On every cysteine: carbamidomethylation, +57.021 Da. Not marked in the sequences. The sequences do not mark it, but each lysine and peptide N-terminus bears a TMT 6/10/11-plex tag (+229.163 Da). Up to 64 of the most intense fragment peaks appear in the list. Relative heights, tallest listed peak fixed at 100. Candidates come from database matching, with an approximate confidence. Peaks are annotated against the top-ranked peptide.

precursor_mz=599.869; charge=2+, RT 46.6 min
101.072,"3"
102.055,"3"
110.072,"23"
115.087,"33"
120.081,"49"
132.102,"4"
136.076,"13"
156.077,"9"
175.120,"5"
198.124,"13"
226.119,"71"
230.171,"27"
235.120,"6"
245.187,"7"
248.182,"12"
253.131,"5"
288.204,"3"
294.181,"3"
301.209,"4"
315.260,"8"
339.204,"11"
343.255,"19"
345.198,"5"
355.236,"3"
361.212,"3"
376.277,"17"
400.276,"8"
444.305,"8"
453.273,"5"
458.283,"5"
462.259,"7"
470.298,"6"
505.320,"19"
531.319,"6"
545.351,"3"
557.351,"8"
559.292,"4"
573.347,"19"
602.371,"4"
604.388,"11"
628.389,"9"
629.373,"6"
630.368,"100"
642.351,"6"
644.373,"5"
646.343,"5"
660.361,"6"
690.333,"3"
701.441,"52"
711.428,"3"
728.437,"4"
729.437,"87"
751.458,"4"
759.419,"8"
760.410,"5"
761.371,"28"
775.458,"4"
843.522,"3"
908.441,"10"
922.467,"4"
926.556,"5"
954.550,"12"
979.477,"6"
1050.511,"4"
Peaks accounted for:
132.10  y1+ +L
245.19  y2+ +L
470.30  y4+ +PQ
343.26  b1+ +I
444.31  b2+ +T
573.35  b3+ +E
630.37  b4+ +G
729.44  b5+ +V
954.55  b7+ +PQ
355.24  y3-H2O+
453.27  y4-NH3+
711.43  b5-H2O+
315.26  a1+
545.35  a3+
602.37  a4+
701.44  a5+
926.56  a7+
339.20  int. PQL
101.07  imm. Q
102.06  imm. E
230.17  intact tag
Peptide candidates:
1. ITEGVPQLL - 99%
Elemental formula: C52[13C]4H96N11[15N]O16
Matched intensity: 46%
Bond coverage: 7 of 8
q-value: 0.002
Protein: Collagen alpha-3(VI) chain (COL6A3, P12111)
Protein positions: 1128-1136
Measured neutral mass: 1197.723 Da
Stretches of unproven order: P6-Q7

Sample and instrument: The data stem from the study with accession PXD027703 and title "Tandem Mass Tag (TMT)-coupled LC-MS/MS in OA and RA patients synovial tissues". Sample species: Homo sapiens. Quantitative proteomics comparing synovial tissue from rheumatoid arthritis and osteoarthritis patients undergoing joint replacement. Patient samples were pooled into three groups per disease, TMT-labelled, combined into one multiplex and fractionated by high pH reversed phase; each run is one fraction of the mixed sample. Experimental condition: run type: fraction series; material: synovial tissue; mixed groups: rheumatoid arthritis pools and osteoarthritis pools; extract: high pH reversed-phase peptide fraction. Digestion was done with trypsin. Mass spectrometer Q Exactive, fragmentation HCD.